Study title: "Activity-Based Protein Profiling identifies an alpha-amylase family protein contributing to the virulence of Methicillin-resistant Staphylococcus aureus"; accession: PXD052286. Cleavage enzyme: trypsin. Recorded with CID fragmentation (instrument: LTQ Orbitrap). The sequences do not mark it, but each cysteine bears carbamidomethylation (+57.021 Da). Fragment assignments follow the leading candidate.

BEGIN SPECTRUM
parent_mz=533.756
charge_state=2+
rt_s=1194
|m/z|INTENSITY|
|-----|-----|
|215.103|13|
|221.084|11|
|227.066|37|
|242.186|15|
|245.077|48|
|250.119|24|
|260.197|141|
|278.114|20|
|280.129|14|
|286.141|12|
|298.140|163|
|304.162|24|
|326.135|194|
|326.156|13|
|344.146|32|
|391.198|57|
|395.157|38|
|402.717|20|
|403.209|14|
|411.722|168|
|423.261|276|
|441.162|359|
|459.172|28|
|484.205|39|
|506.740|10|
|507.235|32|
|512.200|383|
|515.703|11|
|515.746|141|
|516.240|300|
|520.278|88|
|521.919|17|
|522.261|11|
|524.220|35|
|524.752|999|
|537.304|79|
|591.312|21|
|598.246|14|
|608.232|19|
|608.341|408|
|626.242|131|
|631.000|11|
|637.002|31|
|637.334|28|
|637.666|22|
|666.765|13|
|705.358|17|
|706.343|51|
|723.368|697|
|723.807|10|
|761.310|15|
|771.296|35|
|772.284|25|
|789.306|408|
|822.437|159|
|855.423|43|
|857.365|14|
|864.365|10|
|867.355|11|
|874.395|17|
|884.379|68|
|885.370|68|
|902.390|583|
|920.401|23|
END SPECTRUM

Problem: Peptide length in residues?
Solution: Length: 9 residues.

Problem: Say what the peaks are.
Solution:
y2 260.20
y3 423.26
y4 537.30
y5 608.34
y6 723.37
y7 822.44
y7 2+ 411.72
b2 245.08
b3 344.15
b4 459.17
b8 920.40
y2-H2O 242.19
y4-NH3 520.28
y5-NH3 591.31
y6-H2O 705.36
y6-NH3 706.34
y7-H2O 2+ 402.72
y7-NH3 2+ 403.21
b2-H2O 227.07
b3-H2O 326.14
b4-H2O 441.16
b5-H2O 512.20
b6-H2O 626.24
b7-H2O 789.31
b8-H2O 902.39
prec-H2O 2+ 524.75
int(DV) 215.10
int(NY-CO) 250.12
int(NY) 278.11
int(VDA) 286.14
int(NYI) 391.20

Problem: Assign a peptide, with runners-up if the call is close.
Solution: EDVDANYIK
ID confidence: 99%

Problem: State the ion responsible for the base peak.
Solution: m/z 524.752 is identified as prec-H2O 2+, representing the whole peptide after loss of water.